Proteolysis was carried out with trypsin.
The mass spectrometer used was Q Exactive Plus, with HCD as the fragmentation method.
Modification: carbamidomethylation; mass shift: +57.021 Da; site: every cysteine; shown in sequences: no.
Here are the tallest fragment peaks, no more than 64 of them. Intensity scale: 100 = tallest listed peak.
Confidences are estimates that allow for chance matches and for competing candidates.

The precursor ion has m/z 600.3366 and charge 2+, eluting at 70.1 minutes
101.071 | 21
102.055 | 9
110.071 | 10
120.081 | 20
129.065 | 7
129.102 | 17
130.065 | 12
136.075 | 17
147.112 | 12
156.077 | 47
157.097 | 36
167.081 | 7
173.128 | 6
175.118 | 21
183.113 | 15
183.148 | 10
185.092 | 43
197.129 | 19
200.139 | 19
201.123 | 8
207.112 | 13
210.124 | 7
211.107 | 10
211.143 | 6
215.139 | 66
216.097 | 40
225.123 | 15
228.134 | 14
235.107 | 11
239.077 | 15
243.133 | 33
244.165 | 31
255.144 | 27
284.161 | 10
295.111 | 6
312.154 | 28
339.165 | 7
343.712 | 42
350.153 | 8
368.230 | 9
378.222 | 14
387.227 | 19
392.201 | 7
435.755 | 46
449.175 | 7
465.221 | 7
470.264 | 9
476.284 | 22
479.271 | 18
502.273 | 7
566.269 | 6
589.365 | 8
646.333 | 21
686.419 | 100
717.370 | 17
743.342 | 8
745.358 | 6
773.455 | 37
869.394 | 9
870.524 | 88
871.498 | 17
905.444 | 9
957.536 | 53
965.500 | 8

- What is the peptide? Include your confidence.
  ELSPSPLSTLR
Confidence: 99%

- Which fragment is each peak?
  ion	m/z
y1	175.118
y4	476.284
y5	589.365
y6	686.419
y6²⁺	343.712
y7	773.455
y7²⁺	387.227
y8²⁺	435.755
y9	957.536
y9²⁺	479.271
b2	243.133
y7-H2O²⁺	378.222
y9-H2O²⁺	470.264
b2-H2O	225.123
b3-H2O	312.154
a1	102.055
a2	215.139
int(SP-CO)	157.097
int(SP-H2O)	167.081
int(LS-CO)	173.128
int(LS-H2O)	183.113
int(PL-CO)	183.148
int(SP)	185.092
int(LS)	201.123
int(PL)	211.143